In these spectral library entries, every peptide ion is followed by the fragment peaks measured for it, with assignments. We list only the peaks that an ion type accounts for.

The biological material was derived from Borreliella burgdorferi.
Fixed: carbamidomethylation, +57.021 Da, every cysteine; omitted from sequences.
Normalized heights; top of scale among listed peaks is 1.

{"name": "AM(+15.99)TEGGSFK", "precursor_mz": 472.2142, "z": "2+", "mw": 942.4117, "data": [[84.04, 0.21, "imm E-H2O"], [84.08, 0.45, "imm K-NH3"], [102.05, 0.11, "imm E"], [120.08, 0.04, "imm F"], [129.10, 1.00, "y(1)-H2O"], [130.09, 0.12, "y(1)-NH3"], [147.11, 0.20, "y(1)"], [155.08, 0.08, "b(2)-CH4SO"], [219.08, 0.09, "b(2)"], [294.18, 0.06, "y(2)"], [381.21, 0.06, "y(3)"], [427.69, 0.07, "y(8)-H2O++"], [438.24, 0.04, "y(4)"], [440.21, 0.12, "prec-CH4SO++"], [495.26, 0.22, "y(5)"], [624.30, 0.12, "y(6)"], [707.34, 0.08, "y(7)-H2O"], [725.35, 0.51, "y(7)"]]}
ID confidence: high